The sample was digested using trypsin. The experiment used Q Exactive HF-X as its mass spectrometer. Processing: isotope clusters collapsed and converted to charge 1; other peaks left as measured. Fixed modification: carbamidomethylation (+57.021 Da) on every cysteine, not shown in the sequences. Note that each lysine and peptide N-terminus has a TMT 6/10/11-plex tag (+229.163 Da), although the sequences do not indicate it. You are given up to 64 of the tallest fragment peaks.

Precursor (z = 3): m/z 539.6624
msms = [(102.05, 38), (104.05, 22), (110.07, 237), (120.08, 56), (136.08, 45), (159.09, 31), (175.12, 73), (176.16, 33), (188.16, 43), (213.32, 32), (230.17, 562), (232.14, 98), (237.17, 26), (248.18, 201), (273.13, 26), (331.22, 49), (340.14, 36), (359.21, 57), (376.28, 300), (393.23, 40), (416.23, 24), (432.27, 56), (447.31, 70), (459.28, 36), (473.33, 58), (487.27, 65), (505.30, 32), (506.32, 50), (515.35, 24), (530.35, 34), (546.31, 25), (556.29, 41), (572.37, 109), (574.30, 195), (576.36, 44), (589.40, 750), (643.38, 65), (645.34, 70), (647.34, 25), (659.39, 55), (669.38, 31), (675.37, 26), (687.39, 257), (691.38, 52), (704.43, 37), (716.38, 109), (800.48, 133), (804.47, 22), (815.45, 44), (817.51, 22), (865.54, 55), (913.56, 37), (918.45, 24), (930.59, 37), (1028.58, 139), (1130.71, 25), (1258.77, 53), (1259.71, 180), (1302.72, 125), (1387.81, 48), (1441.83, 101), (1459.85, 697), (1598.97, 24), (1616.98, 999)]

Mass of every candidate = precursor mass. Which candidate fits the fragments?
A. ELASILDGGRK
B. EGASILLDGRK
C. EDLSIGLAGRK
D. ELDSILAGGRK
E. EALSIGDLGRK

Which one? B, EGASILLDGRK. Matched b and y ion counts: 5 for A, 15 for B, 6 for C, 5 for D and 7 for E.

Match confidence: confident, 99%
Fragment ions: 102.05 [E immonium], 230.17 [cleaved tag], 331.22 [a1], 359.21 [b1], 376.28 [y1], 416.23 [b2], 459.28 [a3], 487.27 [b3], 515.35 [y2-NH3], 546.31 [a4], 556.29 [b4-H2O], 572.37 [y3-NH3], 574.30 [b4], 589.40 [y3], 659.39 [a5], 669.38 [b5-H2O], 687.39 [b5], 704.43 [y4], 800.48 [b6], 817.51 [y5], 913.56 [b7], 930.59 [y6], 1028.58 [b8], 1130.71 [y8], 1258.77 [y10], 1616.98 [p]